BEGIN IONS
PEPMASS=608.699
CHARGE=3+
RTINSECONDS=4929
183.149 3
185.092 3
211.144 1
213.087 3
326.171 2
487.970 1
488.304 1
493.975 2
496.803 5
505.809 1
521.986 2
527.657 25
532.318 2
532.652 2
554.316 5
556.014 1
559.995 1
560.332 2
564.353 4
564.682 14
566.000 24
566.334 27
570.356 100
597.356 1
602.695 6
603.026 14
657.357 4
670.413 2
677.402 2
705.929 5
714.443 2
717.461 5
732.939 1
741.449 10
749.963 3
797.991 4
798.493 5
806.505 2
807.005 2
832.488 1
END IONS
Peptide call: DPLAALRVRDILSRTK 90%
Modifications: none; Theoretical neutral mass: 1823.0741 Da; Matched intensity: 59%; Bonds covered: 6 of 15; Residues whose order the peaks leave open: A5-R9, I11-K16
Annotated peaks:
717.461 y6
832.488 y7
714.443 y12++
749.963 y13++
806.505 y14++
570.356 y15+++
213.087 b2
326.171 b3
496.803 b9++
554.316 b10++
670.413 y11-NH3++
705.929 y12-NH3++
741.449 y13-NH3++
797.991 y14-NH3++
185.092 a2
602.695 precursor-H2O+++
603.026 precursor-NH3+++
798.493 y14-NH3++ isotope
807.005 y14++ isotope

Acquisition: Proteolysis: trypsin. The peptide ions were fragmented by HCD; the mass spectrometer was Orbitrap Exploris 480.